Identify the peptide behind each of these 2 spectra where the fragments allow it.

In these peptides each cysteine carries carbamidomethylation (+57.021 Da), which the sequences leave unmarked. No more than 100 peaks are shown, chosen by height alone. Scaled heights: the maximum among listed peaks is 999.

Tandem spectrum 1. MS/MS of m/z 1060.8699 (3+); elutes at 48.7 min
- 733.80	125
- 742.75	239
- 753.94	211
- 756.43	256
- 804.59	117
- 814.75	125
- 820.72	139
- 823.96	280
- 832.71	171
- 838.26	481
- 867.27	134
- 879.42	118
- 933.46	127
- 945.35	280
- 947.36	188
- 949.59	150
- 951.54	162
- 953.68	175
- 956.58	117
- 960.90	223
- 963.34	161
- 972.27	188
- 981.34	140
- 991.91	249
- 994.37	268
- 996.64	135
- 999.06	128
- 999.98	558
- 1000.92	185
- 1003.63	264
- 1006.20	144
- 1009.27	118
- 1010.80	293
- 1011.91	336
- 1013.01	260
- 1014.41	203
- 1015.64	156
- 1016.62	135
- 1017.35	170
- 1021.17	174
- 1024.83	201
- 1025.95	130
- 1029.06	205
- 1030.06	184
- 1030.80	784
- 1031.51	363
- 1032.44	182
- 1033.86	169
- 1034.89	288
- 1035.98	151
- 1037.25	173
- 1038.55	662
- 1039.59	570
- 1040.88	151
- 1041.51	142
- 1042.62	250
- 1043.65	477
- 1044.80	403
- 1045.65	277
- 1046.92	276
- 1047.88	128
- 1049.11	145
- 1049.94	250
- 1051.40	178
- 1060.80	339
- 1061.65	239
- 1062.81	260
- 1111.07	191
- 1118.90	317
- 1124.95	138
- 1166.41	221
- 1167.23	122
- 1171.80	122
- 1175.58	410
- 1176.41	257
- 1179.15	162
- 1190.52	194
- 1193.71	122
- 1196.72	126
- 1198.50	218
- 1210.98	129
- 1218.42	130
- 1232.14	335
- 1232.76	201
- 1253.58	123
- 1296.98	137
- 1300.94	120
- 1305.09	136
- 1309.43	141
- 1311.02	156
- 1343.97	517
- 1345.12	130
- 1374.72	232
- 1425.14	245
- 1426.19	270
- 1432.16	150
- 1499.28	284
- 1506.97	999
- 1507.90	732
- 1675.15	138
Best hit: SPFYSHLITLTNHYPFTLDEKDATIEK
ID confidence: high
Elemental formula: C147H218N34O45
Calculated monoisotopic mass: 3179.5815 Da
From protein: Lipoteichoic acid synthase (ltaS, Q99VQ4)
Peaks accounted for:
m/z 753.94: y13++
m/z 804.59: y7+
m/z 838.26: b14++
m/z 933.46: y8+
m/z 999.98: y25+++
m/z 1010.80: b17++
m/z 1011.91: y17++
m/z 1118.90: y19++
m/z 1124.95: b19++
m/z 1175.58: y20++
m/z 1253.58: b21++
m/z 1311.02: b22++
m/z 1343.97: y23++
m/z 1374.72: b12+
m/z 1506.97: y13+
m/z 1507.90: y13+ isotope

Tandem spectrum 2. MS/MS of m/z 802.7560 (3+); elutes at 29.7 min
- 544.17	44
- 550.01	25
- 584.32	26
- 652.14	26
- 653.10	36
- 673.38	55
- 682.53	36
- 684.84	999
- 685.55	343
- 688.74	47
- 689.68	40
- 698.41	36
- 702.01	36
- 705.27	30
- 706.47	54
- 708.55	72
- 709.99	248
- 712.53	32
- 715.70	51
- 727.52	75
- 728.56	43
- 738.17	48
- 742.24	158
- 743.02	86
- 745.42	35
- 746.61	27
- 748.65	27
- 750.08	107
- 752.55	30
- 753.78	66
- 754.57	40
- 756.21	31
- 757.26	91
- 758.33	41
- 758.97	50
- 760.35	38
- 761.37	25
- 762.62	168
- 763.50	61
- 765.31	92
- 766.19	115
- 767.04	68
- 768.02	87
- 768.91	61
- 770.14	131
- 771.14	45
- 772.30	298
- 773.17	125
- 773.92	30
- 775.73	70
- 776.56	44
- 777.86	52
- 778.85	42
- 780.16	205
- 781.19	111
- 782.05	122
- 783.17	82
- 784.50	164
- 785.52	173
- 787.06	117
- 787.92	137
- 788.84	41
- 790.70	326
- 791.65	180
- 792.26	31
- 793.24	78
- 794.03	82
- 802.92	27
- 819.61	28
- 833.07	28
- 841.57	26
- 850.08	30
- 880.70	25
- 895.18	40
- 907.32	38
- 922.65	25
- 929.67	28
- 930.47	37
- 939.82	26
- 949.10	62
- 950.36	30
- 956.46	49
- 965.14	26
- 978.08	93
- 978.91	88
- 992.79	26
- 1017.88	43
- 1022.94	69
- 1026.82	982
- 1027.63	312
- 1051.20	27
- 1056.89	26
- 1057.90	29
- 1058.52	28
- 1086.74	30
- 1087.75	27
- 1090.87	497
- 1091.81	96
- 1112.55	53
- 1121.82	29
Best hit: LIGAPPGYIGHDEGGQLTEAVRR
ID confidence: medium
Peaks accounted for:
m/z 684.84: y19+++
m/z 765.31: y22+++
m/z 782.05: b16++
m/z 978.08: y18++
m/z 1026.82: y19++
m/z 1090.87: y21++

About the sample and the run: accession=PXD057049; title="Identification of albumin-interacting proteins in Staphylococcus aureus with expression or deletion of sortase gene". Organism(s): Staphylococcus aureus. The study examines how Staphylococcus aureus forms biofilms in vivo, where albumin is a major matrix component. Proteins from wild-type and sortase A (srtA) deletion mutant cell extracts were pulled down with albumin-conjugated beads, in triplicate, to find cell wall proteins that bind albumin. Experimental condition: genotype: wild type; treatment: albumin bait; extract: albumin pull-down. Proteolysis was carried out with trypsin. Fragmentation: CID; instrument: LTQ Orbitrap Elite. Low-resolution MS/MS; allow 0.5 m/z on fragment masses.